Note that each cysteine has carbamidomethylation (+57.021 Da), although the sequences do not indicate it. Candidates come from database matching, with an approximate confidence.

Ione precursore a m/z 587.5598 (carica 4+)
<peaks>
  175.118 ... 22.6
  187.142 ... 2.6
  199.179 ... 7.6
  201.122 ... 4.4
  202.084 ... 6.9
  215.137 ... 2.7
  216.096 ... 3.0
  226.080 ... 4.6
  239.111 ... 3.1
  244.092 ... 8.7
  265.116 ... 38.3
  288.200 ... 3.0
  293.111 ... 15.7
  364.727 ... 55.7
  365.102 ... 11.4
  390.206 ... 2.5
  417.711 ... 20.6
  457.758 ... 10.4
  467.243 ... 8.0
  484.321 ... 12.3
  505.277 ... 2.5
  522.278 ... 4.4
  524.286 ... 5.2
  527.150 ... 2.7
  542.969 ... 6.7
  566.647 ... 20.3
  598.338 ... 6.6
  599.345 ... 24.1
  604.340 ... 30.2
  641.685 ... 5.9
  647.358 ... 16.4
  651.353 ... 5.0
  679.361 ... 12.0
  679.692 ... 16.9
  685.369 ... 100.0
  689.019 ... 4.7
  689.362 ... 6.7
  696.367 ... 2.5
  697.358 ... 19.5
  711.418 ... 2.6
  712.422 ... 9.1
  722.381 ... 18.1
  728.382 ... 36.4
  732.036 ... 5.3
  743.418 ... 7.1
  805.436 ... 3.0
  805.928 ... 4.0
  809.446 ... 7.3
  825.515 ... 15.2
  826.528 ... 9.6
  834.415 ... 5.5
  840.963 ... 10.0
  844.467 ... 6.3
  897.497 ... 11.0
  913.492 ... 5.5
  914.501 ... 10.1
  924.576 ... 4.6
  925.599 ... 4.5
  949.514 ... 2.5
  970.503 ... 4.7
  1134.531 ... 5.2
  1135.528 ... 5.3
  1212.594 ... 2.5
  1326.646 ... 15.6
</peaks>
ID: YENELALRQSVEADINGLRR as its M+1 isotope - 90%
Modified residues: none; Molecular formula: C99H164N32O34; Calculated mass: 2345.2088 Da
Ion assignments:
y1 175.12
QS internal 216.10
EN-18 internal 226.08
EN internal 244.09
a2 265.12
b2 293.11
y6^2+ 364.73
y8^2+ 457.76
y13^3+ 505.28
y9^2+ 522.28
y14^3+ 542.97
y15^3+ 566.65
y5-17 598.34
y5-17 13C 599.35
y16^3+ 604.34
y17^3+ 647.36
y12^2+ 679.36
y18^3+ 685.37
y6-17 711.42
y6-17 13C 712.42
y19^3+ 728.38
y14-17^2+ 805.44
y8 914.50

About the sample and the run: The sample is from Homo sapiens. Sample conditions: material: urine; method: MStern blot, Q Exactive, 75 min gradient, DDA. Protease: trypsin. Acquired with HCD fragmentation.